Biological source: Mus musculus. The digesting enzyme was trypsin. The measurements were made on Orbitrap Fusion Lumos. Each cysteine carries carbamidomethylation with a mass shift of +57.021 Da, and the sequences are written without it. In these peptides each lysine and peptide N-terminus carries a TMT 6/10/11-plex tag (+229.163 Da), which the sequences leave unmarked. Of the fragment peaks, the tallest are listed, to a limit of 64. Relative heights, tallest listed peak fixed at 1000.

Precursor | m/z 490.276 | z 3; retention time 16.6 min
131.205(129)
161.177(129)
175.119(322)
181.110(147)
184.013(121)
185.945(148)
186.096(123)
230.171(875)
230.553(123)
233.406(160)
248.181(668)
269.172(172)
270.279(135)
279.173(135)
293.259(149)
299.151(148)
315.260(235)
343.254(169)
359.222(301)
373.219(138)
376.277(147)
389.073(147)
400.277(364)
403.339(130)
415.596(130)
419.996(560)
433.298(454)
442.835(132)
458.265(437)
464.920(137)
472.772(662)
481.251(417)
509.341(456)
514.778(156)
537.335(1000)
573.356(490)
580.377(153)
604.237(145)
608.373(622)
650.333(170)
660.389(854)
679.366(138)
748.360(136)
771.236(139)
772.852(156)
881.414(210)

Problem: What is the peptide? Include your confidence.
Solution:
1. IGHAHSGM(+15.99)GK (0.99)

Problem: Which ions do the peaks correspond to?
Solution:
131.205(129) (?)
161.177(129) (?)
175.119(322) (?)
181.110(147) (?)
184.013(121) (?)
185.945(148) (?)
186.096(123) (?)
230.171(875) (intact tag)
230.553(123) (?)
233.406(160) (?)
248.181(668) (?)
269.172(172) (b3²⁺)
270.279(135) (?)
279.173(135) (?)
293.259(149) (?)
299.151(148) (?)
315.260(235) (a1)
343.254(169) (b1)
359.222(301) (?)
373.219(138) (b5²⁺)
376.277(147) (y1)
389.073(147) (?)
400.277(364) (b2)
403.339(130) (?)
415.596(130) (?)
419.996(560) (?)
433.298(454) (y2)
442.835(132) (?)
458.265(437) (?)
464.920(137) (?)
472.772(662) (?)
481.251(417) (?)
509.341(456) (a3)
514.778(156) (?)
537.335(1000) (b3)
573.356(490) (y4-CH4SO)
580.377(153) (a4)
604.237(145) (?)
608.373(622) (b4)
650.333(170) (?)
660.389(854) (y5-CH4SO)
679.366(138) (?)
748.360(136) (?)
771.236(139) (?)
772.852(156) (?)
881.414(210) (?)

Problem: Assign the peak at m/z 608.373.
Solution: m/z 608.373 = b4; the first 4 residues (IGHA), charge 1+.

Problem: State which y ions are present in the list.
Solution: y1 and y2.

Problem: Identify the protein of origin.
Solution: Synapsin-2 (Syn2, Q64332), residues 271 to 280.

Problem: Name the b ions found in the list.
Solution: b1, b2, b3, b4 and b5.